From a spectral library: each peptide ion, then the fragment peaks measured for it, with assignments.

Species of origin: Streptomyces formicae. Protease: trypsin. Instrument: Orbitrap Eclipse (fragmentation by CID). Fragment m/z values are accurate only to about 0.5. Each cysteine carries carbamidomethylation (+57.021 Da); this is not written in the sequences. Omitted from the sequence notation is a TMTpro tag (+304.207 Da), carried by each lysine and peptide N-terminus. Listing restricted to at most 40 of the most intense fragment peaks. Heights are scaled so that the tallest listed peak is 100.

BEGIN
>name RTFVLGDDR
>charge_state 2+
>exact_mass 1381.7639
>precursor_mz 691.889
Product m/z, Abundance, label
273.1, 2, 
289.8, 2, 
290.1, 36, y2
291.1, 2, 
461.3, 3, 
547.3, 2, b7^2+
604.8, 13, b8^2+
605.4, 3, 
613.8, 4, 
622.3, 2, 
639.3, 2, 
656.8, 2, 
660.8, 7, 
661.3, 2, 
662.0, 21, 
665.3, 2, 
669.8, 6, 
670.8, 4, 
673.9, 21, 
674.6, 13, y6
682.9, 79, precursor-H2O^2+
683.4, 46, 
921.6, 2, b5
922.5, 4, y8
996.7, 2, 
1007.5, 3, 
1076.5, 2, b7-NH3
1093.7, 100, b7
1094.6, 16, b7 M+1
1191.5, 2, b8-NH3
1208.7, 49, b8
1209.6, 7, b8 M+1
1210.6, 2, 
1222.6, 4, 
1223.6, 2, 
1224.6, 2, 
1225.6, 8, 
1226.6, 4, 
1227.6, 5, 
1228.7, 3, 
END
Assignment confidence: 99%

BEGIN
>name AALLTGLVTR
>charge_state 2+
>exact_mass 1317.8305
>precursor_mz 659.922
Product m/z, Abundance, label
242.1, 9, 
270.1, 6, 
376.2, 13, b1
407.2, 7, 
447.3, 7, b2
451.2, 8, 
471.7, 24, 
472.2, 7, y9^2+
525.4, 100, 
560.4, 11, b3
579.4, 8, 
594.4, 8, 
606.4, 11, 
633.5, 15, 
637.9, 17, 
644.4, 6, 
646.4, 5, y6
650.9, 20, precursor-H2O^2+
651.5, 6, 
673.5, 7, b4
759.5, 8, y7
831.5, 9, b6
872.5, 7, y8
874.9, 10, 
875.4, 11, 
942.6, 7, 
943.6, 20, y9
944.5, 10, 
1043.7, 8, b8
1049.6, 31, 
1089.7, 8, 
1144.6, 8, b9
1157.6, 10, 
1158.7, 43, 
1159.7, 17, 
1160.7, 10, 
1161.7, 29, 
1162.7, 24, 
1163.7, 39, 
1164.7, 24, 
END
Assignment confidence: 99%